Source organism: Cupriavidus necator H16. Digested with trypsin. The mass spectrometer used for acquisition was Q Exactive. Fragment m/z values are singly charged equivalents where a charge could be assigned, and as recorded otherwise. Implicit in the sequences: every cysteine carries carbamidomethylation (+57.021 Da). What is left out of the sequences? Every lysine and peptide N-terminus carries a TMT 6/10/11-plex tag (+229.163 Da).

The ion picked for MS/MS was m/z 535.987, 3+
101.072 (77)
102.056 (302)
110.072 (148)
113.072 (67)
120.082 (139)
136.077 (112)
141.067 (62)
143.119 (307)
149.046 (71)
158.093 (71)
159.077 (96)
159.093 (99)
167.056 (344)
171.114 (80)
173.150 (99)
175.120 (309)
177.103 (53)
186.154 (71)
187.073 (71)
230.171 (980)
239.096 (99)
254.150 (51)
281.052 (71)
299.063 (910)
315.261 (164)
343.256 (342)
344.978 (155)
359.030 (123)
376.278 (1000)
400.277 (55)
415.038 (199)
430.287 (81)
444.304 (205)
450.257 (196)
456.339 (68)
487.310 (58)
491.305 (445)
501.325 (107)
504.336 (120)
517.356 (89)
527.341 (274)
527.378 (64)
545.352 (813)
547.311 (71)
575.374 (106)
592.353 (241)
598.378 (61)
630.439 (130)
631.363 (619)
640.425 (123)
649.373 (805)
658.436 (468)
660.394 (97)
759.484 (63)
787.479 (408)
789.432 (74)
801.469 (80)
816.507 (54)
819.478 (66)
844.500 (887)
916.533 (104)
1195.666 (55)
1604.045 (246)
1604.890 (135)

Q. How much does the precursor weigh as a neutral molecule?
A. The expression (m/z − 1.00728) × 3 evaluates to 1604.939 Da.

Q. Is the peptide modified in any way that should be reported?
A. No.

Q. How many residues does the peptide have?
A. The peptide has 11 residues.

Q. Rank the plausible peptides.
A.
* ITTIEGIGTDK: 0.99

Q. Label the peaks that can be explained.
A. Imm-E at 102.056 | internal GT-H2O at 141.067 | internal GI-CO at 143.119 | internal GT at 159.077 | internal GI at 171.114 | internal EG at 187.073 | whole tag at 230.171 | a1 at 315.261 | b1 at 343.256 | y1 at 376.278 | b2 at 444.304 | y2 at 491.305 | a3 at 517.356 | b3-H2O at 527.341 | b3 at 545.352 | y3 at 592.353 | a4 at 630.439 | y4-H2O at 631.363 | b4-H2O at 640.425 | y4 at 649.373 | b4 at 658.436 | a5 at 759.484 | b5 at 787.479 | y6-H2O at 801.469 | a6 at 816.507 | y6 at 819.478 | b6 at 844.500

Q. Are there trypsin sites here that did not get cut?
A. No site was missed.

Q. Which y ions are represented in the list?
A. y1, y2, y3, y4 and y6.